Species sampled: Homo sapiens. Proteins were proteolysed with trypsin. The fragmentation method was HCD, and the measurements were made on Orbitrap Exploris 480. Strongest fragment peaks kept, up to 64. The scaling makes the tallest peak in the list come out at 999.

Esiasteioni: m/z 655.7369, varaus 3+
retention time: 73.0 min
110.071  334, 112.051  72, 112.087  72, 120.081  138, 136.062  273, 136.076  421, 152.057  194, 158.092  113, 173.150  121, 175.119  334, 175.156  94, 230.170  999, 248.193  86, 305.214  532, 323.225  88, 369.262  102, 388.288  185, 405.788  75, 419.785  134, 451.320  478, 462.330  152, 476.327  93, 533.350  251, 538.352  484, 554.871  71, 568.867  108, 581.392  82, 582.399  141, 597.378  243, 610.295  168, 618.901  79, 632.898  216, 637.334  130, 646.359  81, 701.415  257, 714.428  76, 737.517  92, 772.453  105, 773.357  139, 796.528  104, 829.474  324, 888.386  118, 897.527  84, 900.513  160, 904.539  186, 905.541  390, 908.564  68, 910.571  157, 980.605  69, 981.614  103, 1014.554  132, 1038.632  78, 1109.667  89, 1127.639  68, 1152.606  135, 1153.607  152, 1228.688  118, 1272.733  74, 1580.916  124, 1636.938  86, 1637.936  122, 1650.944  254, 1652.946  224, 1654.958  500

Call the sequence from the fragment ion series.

The neutral mass calculated from the precursor m/z 655.7369 and charge 3+ is 1964.189 Da.

y ladder (C-terminus first), start = water + proton (19.018):
y1 451.320: +432.302 = K(+304.21)
y2 538.352: +87.032 = S
y3 701.415: +163.063 = Y
y4 772.453: +71.038 = A
y5 829.474: +57.021 = G
y6 900.513: +71.039 = A
y7 1014.554: +114.041 = N
y8 1127.639: +113.085 = L/I
y9 1228.688: +101.049 = T
Mass difference, last y ion to MH+: 736.51 = K(+304.21) with the terminal +304.21

[+304.2071]-K[+304.2071]TLNAGAYSK[+304.2071] matches; calculated mass 1964.188 Da. These steps cannot tell L from I.

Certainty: almost certain
Annotation:
305.214  cleaved tag
538.352  y2
451.320  y1
136.076  imm(Y)
829.474  y5
701.415  y3
533.350  b4(2+)
597.378  b6(2+)
632.898  b7(2+)
900.513  y6
419.785  b2(2+)
1014.554  y7
1228.688  y9
568.867  b5(2+)
772.453  y4
369.262  b1(2+)
476.327  b3(2+)
737.517  b1
714.428  b8(2+)
1127.639  y8